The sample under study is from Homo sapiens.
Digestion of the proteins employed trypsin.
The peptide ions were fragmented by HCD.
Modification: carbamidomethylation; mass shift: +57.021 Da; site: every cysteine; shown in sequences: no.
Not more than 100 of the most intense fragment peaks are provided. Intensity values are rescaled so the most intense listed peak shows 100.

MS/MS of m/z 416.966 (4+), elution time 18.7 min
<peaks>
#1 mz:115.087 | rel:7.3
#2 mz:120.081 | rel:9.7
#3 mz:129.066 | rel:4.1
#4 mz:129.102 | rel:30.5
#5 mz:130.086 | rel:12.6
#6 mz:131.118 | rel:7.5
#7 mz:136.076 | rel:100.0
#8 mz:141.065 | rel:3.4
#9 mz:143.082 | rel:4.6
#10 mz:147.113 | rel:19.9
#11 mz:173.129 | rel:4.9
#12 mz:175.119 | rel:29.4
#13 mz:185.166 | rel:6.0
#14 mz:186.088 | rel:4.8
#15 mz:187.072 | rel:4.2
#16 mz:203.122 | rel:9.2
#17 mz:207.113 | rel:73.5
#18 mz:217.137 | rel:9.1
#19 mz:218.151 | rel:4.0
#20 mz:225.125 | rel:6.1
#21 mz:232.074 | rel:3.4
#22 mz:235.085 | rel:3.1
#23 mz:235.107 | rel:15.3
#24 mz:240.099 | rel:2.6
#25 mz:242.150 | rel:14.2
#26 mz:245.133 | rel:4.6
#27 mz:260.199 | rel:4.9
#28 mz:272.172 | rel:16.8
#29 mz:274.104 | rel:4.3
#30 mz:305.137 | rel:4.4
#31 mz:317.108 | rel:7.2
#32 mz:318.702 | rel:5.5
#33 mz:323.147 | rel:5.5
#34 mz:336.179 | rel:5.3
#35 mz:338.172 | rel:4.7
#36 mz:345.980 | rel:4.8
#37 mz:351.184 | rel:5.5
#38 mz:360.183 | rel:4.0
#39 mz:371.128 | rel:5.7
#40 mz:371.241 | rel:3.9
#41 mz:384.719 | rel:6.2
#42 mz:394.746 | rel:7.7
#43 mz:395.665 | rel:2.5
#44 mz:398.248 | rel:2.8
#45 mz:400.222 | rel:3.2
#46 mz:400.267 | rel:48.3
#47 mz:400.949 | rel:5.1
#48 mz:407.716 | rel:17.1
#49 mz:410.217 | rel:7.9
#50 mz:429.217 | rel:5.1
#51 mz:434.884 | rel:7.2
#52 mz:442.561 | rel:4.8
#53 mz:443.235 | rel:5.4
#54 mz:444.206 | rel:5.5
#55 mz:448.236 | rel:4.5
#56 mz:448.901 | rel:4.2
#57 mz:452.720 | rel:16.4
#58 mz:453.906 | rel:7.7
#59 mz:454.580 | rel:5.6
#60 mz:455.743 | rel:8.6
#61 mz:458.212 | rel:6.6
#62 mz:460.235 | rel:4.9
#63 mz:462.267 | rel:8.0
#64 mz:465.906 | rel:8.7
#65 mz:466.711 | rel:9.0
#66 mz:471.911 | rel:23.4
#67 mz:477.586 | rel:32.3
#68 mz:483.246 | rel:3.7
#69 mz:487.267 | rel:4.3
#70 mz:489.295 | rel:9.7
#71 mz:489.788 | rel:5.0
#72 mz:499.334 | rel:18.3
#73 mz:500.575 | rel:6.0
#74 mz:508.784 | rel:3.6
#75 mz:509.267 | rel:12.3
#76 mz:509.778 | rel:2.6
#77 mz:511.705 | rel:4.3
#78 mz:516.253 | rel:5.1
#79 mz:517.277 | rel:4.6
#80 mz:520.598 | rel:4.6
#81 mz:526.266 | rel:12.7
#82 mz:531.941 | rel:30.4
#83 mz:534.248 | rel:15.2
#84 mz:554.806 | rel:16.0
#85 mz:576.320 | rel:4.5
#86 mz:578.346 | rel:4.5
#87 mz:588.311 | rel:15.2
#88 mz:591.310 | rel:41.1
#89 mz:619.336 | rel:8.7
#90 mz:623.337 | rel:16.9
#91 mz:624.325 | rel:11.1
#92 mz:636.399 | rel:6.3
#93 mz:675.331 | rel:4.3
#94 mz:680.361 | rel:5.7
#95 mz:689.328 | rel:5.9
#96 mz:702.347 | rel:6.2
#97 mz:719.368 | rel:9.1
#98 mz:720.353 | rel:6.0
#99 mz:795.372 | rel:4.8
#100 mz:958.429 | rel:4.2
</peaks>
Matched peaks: 147.113 (y1) | 400.267 (y3) | 499.334 (y4) | 636.399 (y5) | 318.702 (y5^2) | 554.806 (y9^2) | 623.337 (y10^2) | 680.361 (y11^2) | 453.906 (y11^3) | 477.586 (y12^3) | 531.941 (y13^3) | 235.107 (b2) | 458.212 (b8^2) | 129.102 (y1-18) | 130.086 (y1-17) | 207.113 (a2) | 186.088 (int. AN) | 217.137 (int. MI-28) | 245.133 (int. MI) | 323.147 (int. ANH) | 136.076 (Imm-Y)
Likeliest peptide: AYANHMINNHVPRK [99%]
Modified residues: none; Elemental formula: C72H113N25O19S; Theoretical neutral mass: 1663.8365 Da; From protein: Pogo transposable element with ZNF domain (POGZ, Q7Z3K3); Position in protein: 785-798; Order not shown by the fragments: M6-N8, P12-R13